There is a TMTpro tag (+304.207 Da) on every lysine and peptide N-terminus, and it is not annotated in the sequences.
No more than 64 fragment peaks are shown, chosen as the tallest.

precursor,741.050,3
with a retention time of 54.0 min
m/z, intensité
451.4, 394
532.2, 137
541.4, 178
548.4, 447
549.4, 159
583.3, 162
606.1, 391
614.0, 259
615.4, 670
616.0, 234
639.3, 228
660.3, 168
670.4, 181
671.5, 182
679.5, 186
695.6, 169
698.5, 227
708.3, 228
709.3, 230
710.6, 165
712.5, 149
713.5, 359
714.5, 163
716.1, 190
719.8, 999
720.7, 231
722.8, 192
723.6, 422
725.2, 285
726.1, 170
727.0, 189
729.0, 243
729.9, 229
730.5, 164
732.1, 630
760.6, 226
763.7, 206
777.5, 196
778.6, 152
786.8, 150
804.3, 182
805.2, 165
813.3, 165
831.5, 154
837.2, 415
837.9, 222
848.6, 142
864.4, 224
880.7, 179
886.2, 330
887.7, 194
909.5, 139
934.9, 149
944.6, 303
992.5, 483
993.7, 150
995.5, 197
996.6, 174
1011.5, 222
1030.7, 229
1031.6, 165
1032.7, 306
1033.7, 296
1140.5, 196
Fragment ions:
m/z 532.2: y4+
m/z 777.5: y7+
m/z 864.4: y8+
m/z 1011.5: y9+
m/z 1140.5: y10+
m/z 639.3: y11++
m/z 909.5: y16++
m/z 760.6: b4+
m/z 831.5: b5+
m/z 944.6: b6+
m/z 541.4: b7++
m/z 606.1: b8++
m/z 679.5: b9++
Possible identities:
#1 VLQDAIHEFSGTSEEVR, probability 99%
Mods: only the fixed ones; Molecular formula: C90[13C]7H154N24[15N]2O33; Calculated mass: 2220.1347 Da; Share of listed intensity explained: 17%; Protein match: Tetratricopeptide repeat protein 21B (TTC21B, Q7Z4L5); Protein's organism: Homo sapiens; Observed mass: 2220.128 Da; Stretches of unproven order: L2-D4, G11-S13, E14-R17

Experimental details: The biological material was derived from Homo sapiens. Recorded for this sample: strain: HEK293T; material: cultured cells; extract: AHA-labelled newly synthesized proteins, streptavidin enrichment. Proteins were cut into peptides with trypsin. Run on Orbitrap Fusion Lumos, fragmented with CID. Fragment tolerance: 0.5 m/z.